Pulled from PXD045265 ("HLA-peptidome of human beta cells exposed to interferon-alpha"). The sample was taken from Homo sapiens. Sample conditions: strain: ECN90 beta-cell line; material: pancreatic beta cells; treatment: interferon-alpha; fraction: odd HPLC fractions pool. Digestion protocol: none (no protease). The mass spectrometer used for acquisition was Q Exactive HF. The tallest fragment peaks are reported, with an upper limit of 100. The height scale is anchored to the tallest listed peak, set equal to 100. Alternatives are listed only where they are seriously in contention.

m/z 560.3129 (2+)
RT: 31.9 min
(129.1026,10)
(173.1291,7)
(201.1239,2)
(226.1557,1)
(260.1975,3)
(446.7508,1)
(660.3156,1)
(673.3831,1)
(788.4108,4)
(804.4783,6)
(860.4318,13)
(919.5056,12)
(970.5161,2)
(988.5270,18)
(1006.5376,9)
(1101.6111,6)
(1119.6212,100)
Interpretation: SIDERMKKL (99%)
Error: -0.5 ppm | Matched intensity: 83% | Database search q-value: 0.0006 | Source protein: Dynactin subunit 2 (DCTN2, Q13561) | Protein positions: 391-399 | Taxon: Homo sapiens
Labelled peaks:
- y2, 260.1975
- y6, 804.4783
- y7, 919.5056
- b2, 201.1239
- b7, 860.4318
- b8, 988.5270
- b8-18, 970.5161
- a2, 173.1291
- precursor, 1119.6212